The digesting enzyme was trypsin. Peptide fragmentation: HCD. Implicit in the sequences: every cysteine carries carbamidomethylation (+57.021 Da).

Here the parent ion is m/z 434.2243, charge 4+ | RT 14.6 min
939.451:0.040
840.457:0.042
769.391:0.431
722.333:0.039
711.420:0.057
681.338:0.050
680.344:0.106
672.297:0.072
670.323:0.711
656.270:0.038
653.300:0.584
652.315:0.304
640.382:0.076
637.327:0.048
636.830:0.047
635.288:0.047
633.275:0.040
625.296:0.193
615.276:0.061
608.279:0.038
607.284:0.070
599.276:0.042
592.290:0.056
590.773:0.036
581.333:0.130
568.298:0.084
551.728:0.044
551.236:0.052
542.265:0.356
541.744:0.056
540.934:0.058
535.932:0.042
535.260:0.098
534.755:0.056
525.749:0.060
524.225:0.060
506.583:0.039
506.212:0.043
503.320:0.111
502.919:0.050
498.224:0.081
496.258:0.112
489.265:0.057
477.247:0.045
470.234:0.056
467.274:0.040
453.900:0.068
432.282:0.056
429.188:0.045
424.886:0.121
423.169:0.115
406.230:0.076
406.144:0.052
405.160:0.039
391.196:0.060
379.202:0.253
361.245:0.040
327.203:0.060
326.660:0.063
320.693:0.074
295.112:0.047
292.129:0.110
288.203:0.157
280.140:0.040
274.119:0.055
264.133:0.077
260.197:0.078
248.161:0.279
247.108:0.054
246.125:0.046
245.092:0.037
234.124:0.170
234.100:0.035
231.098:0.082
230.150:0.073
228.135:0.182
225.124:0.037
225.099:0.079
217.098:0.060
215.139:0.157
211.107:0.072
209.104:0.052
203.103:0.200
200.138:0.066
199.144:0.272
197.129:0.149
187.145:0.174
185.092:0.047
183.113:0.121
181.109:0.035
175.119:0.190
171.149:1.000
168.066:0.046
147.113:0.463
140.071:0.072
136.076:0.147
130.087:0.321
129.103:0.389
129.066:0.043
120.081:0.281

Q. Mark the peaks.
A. 147.113 = y1 +K, 260.197 = y2 +I, 361.245 = y3 +T, 432.282 = y4 +A, 503.320 = y5 +A, 640.382 = y6 +H, 320.693 = y6²⁺, 711.420 = y7 +A, 840.457 = y8 +E, 489.265 = y9²⁺ +H, 568.298 = y11²⁺ +GT, 379.202 = y11³⁺, 636.830 = y12²⁺ +H, 424.886 = y12³⁺, 680.344 = y13²⁺ +S, 453.900 = y13³⁺, 502.919 = y14³⁺ +F, 540.934 = y15³⁺ +N, 228.135 = b2 +LN, 129.103 = y1-H2O, 130.087 = y1-NH3, 211.107 = b2-NH3, 607.284 = b11-H2O²⁺, 200.138 = a2, 280.140 = internal AHA, 429.188 = internal FSHG, 120.081 = imm(F), 637.327 = y12²⁺ isotope

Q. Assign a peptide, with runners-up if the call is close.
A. LNFSHGTHEAHAATIK (very strong, 99%)

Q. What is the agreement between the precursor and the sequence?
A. The calculated value is m/z 434.2234, and the resulting error is +2.1 ppm.

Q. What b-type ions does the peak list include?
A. b2.